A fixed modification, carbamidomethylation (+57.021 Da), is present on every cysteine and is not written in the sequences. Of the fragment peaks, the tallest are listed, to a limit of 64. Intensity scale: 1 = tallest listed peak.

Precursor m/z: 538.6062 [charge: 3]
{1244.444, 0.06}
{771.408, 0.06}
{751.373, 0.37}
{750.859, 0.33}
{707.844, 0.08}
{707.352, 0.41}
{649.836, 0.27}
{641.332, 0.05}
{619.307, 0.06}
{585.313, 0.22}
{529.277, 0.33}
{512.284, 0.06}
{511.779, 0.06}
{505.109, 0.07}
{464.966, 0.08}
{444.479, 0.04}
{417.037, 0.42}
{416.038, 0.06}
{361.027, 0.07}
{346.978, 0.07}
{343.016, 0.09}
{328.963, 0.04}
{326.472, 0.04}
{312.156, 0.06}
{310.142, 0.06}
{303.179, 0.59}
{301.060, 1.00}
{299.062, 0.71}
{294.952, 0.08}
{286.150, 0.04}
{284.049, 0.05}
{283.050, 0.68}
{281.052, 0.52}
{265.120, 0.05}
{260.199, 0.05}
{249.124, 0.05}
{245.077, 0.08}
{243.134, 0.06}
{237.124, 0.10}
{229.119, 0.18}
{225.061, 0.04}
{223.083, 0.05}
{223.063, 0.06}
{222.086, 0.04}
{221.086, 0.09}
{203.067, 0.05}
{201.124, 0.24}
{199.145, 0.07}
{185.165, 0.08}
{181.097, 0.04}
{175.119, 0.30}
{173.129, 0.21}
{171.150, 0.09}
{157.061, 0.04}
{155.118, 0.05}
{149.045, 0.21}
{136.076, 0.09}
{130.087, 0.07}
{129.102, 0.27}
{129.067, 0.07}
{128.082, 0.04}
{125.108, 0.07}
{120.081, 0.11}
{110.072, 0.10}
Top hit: LSDEFSHLRPEQR
Reliability: almost certain, 99%
Could also be: -
PTMs: none
Intensity explained: 32%
Source protein: Structural maintenance of chromosomes protein 3 (SMC3, Q9UQE7)
Protein's organism: Homo sapiens
Ions assigned: {"immonium H": 110.072, "immonium F": 120.081, "a2": 173.129, "y1": 175.119, "b2": 201.124, "y2-NH3": 286.150, "y2": 303.179, "y8 2+": 511.779, "y8 2+ 13C": 512.284, "y4": 529.277, "y9 2+": 585.313, "y10 2+": 649.836, "y11 2+": 707.352, "y12 2+": 750.859}

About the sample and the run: Sample origin: Homo sapiens. The spectra were recorded with HCD fragmentation.